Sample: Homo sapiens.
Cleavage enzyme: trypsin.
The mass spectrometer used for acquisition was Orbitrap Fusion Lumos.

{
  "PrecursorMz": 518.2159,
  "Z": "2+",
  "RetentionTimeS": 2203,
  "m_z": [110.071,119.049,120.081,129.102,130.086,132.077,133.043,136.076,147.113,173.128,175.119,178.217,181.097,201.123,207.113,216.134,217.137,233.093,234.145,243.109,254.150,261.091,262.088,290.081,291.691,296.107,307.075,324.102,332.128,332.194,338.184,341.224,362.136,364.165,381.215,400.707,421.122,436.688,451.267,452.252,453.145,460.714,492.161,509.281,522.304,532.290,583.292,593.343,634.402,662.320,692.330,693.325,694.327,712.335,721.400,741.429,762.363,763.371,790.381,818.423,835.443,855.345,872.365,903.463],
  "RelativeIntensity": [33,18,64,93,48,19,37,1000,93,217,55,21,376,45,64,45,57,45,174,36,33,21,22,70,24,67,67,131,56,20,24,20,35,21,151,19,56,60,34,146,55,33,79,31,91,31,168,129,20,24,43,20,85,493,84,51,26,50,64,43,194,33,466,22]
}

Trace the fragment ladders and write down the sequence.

The precursor at m/z 518.2159 with charge 2+ has a neutral mass of 1034.417 Da.

y series (read from the C-terminus; start 19.018, water plus a proton):
y1 147.113: +128.095 = K
y2 234.145: +87.032 = S
y3 381.215: +147.070 = F
y4 452.252: +71.037 = A
y5 583.292: +131.040 = M
y6 712.335: +129.043 = E
y7 872.365: +160.030 = C(+57.02)
What is left from the last y ion to MH+: 163.06 = Y

b ions, from the N-terminus, starting at a proton (1.007):
b2 324.102: +323.095 = tentatively C(+57.02) + Y, order unknown
b3 453.145: +129.043 = E

YC[Carbamidomethyl]EMAFSK, calculated mass 1034.420 Da, is the peptide that was matched.

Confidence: confident, 99%
Annotated peaks: y1+ +K (147.113) | y2+ +S (234.145) | y3+ +F (381.215) | y4+ +A (452.252) | y5+ +M (583.292) | y6+ +E (712.335) | y7+ +C[Carbamidomethyl] (872.365) | y7++ (436.688) | b2+ +YC[Carbamidomethyl] (324.102) | b3+ +E (453.145) | y1-H2O+ (129.102) | y1-NH3+ (130.086) | y2-H2O+ (216.134) | y6-H2O+ (694.327) | y7-NH3+ (855.345) | a2+ (296.107) | int. EM (261.091) | int. C[Carbamidomethyl]E-CO (262.088) | int. C[Carbamidomethyl]E (290.081) | int. EMA (332.128) | int. C[Carbamidomethyl]EM (421.122) | int. C[Carbamidomethyl]EMA (492.161) | immonium F (120.081) | immonium C(cam) (133.043) | immonium Y (136.076)